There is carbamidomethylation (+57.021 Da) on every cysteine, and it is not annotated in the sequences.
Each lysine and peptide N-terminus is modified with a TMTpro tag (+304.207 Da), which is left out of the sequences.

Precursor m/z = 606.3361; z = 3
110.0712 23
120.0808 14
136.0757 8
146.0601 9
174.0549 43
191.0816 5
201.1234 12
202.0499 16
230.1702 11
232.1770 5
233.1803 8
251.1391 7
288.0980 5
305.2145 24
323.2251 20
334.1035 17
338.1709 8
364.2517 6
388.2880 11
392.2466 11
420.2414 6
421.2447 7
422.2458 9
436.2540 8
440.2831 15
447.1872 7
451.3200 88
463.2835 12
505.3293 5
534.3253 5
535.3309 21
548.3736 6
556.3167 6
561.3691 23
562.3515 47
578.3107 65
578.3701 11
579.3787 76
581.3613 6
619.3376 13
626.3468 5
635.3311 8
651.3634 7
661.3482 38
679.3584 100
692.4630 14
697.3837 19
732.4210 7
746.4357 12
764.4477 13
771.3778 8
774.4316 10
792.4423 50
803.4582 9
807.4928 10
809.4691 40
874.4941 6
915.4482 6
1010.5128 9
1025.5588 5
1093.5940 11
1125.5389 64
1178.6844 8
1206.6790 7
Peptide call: SADTLW(diox)DIQK [good, 90%]
Chemical formula: C68[13C]14H131N15[15N]4O26 | Precursor mass error: +0.1 ppm | Intensity explained: 60% | Taxon: Rattus norvegicus | Stretches of unproven order: none
Interpreted peaks:
305.21: intact tag
334.10: int(W(diox)D)
364.25: a1+
392.25: b1+
447.19: int(LW(diox)D)
451.32: y1+
463.28: b2+
561.37: y2-H2O+
562.35: y2-NH3+
578.31: b3+
579.38: y2+
651.36: a4+
661.35: b4-H2O+
679.36: b4+
692.46: y3+
764.45: a5+
774.43: b5-H2O+
792.44: b5+
807.49: y4+
1010.51: b6+
1025.56: y5+
1125.54: b7+

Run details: The biological source of the sample is Rattus norvegicus. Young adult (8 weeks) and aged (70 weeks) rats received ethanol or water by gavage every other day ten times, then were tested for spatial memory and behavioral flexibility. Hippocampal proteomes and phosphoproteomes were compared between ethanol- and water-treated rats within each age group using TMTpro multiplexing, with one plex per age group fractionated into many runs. Conditions of this sample: material: hippocampus; time: aged (70 weeks old at start); tmt mix: ethanol gavage and water gavage rats; fraction: 4. Digestion: trypsin. The instrument was Q Exactive HF.